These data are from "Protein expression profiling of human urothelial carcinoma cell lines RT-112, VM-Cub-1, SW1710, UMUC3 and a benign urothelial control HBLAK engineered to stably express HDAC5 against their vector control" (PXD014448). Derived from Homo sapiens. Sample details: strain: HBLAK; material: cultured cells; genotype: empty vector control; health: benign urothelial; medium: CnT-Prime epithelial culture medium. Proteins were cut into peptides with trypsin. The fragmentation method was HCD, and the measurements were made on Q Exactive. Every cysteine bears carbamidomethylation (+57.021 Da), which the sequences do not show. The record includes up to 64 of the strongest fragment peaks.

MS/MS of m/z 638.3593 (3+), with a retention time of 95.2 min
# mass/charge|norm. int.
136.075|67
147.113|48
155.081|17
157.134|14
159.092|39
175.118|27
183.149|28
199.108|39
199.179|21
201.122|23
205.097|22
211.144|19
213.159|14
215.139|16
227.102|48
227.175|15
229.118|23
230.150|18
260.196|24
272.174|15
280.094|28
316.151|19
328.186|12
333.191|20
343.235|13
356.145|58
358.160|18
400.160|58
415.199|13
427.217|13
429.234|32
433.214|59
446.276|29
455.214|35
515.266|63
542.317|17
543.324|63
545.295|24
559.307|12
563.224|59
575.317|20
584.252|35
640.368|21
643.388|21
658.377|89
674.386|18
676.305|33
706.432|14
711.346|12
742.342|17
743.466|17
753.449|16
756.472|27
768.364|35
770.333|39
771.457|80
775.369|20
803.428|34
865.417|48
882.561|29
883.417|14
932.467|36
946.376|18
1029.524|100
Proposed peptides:
1) TKTDVLILPEEVEWIK (confidence 99%)
Modified residues: none
Molecular formula: C89H145N19O27
Mass error: +0.2 ppm
Matched intensity: 47%
Bond coverage: 12 of 15
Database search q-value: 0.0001
Protein match: Endoplasmic reticulum aminopeptidase 1 (ERAP1, Q9NZ08)
Explained peaks: y1 (147.113), Imm-W (159.092), b2 (230.150), y2 (260.196), internal TDV (316.151), internal DVL (328.186), internal PEE (356.145), internal EEV (358.160), internal VEW (415.199), internal TDVL (429.234), y3 (446.276), internal PEEV (455.214), y8^2 (515.266), b5 (545.295), y4 (575.317), internal PEEVE (584.252), b6-H2O (640.368), b6 (658.377), y5 (674.386), a7 (743.466), b7-H2O (753.449), internal PEEVEW (770.333), b7 (771.457), y6 (803.428), y7 (932.467), y8 (1029.524)